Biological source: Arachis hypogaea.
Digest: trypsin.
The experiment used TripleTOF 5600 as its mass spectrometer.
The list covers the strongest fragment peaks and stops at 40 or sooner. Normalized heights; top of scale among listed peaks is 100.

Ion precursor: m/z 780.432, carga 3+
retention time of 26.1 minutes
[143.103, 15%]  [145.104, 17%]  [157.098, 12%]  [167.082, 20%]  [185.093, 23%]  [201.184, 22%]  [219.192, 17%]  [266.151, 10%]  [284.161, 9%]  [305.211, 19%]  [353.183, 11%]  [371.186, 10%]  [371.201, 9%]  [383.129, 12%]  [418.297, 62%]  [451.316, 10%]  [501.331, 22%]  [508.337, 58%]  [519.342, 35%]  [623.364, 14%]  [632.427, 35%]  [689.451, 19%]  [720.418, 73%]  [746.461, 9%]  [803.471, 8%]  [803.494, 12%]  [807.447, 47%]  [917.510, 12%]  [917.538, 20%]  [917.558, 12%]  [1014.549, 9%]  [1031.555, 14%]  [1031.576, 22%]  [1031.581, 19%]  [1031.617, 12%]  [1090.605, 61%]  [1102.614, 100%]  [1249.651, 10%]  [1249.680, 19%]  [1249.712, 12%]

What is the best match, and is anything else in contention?
[iTRAQ8plex]-LTLGGGNNAFPSVSPDGK[iTRAQ8plex]
Certainty: 0.99
Also possible: -

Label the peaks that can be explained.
{"451.316": "y_1", "508.337": "y_2", "623.364": "y_3", "720.418": "y_4", "807.447": "y_5", "1090.605": "y_8", "418.297": "b_1", "519.342": "b_2", "632.427": "b_3", "689.451": "b_4", "746.461": "b_5", "803.494": "b_6", "917.538": "b_7", "1031.581": "b_8", "1102.614": "b_9", "1249.680": "b_10", "501.331": "b_2-H2O", "1014.549": "b_8-NH3", "157.098": "internal PS-CO", "167.082": "internal PS-H2O", "185.093": "internal PS", "266.151": "internal PSV-H2O", "284.161": "internal PSV", "305.211": "cleaved tag"}

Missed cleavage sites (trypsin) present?
There are none.

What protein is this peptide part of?
Dipeptidylpeptidase IV N-terminal domain-containing protein (Ahy_A08g038268, A0A445BT13), residues 491 to 508 (not unique: other genes encoding it, 1).

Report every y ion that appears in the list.
y1, y2, y3, y4, y5 and y8.

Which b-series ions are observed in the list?
b1, b2, b3, b4, b5, b6, b7, b8, b9 and b10.